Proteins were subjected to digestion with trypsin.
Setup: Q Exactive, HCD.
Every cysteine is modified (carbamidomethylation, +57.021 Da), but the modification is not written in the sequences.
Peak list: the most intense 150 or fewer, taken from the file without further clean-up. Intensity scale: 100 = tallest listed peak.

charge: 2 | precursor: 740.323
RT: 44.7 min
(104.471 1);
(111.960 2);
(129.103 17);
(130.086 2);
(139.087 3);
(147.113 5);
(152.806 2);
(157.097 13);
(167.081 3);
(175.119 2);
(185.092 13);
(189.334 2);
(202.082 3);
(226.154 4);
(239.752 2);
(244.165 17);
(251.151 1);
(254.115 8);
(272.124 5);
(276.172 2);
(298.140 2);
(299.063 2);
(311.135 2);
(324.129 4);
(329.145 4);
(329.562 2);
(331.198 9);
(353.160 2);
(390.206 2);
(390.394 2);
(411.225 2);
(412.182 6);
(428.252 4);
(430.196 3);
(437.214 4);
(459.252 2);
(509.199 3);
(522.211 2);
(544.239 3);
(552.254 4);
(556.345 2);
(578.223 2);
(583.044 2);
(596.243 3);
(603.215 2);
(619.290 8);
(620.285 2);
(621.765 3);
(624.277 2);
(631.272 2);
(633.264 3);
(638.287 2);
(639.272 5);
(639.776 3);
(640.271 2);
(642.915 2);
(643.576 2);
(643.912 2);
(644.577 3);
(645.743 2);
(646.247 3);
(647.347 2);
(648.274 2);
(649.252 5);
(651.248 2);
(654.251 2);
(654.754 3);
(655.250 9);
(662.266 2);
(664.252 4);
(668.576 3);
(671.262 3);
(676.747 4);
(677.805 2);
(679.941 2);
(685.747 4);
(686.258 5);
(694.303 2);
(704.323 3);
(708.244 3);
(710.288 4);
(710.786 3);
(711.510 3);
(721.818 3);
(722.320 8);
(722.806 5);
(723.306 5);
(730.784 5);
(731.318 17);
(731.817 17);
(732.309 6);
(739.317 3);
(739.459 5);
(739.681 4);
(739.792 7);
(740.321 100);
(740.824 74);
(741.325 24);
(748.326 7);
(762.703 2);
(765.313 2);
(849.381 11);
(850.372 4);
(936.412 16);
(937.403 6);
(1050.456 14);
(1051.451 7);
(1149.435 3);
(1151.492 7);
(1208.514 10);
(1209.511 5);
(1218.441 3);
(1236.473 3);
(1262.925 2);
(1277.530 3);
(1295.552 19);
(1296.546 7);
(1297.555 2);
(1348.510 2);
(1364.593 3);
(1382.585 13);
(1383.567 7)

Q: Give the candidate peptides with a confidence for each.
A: PSSGTNSTECQSPK, 99%

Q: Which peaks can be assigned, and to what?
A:
- p^2, 740.321
- p^2 13C, 740.824
- p^2 13C2, 741.325
- y12, 1295.552
- p-H2O^2, 731.318
- p-H2O^2 13C, 731.817
- y1-H2O, 129.103
- y2, 244.165
- y8, 936.412
- y9, 1050.456
- b2, 185.092
- y13, 1382.585
- a2, 157.097
- y7, 849.381
- y11, 1208.514
- y3, 331.198
- y5, 619.290
- b3-H2O, 254.115
- y12 13C, 1296.546
- y6, 748.326
- y9 13C, 1051.451
- y10, 1151.492
- b5-H2O, 412.182
- b8, 732.309
- y11 13C, 1209.511
- y12-H2O^2, 639.272
- b3, 272.124
- y1, 147.113
- y2-H2O, 226.154
- b4, 329.145
- y12-H2O, 1277.530
- b11, 1149.435
- b12, 1236.473
- a8, 704.323
- b2-H2O, 167.081
- b5, 430.196
- y12-H2O^2 13C, 639.776
- NS internal, 202.082
- y13-H2O, 1364.593
- y11-NH3^2, 596.243
- b6, 544.239
- y12^2, 648.274
- b4-H2O, 311.135
- y12 13C2, 1297.555
- y4, 459.252
- b7, 631.272
- y1-NH3, 130.086

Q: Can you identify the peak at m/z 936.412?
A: m/z 936.412 is y8: the last 8 residues (STECQSPK), charge 1+.

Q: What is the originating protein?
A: 5'-3' exoribonuclease 1 (XRN1, P22147), residues 1499 to 1512.

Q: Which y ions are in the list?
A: y1, y2, y3, y4, y5, y6, y7, y8, y9, y10, y11, y12 and y13.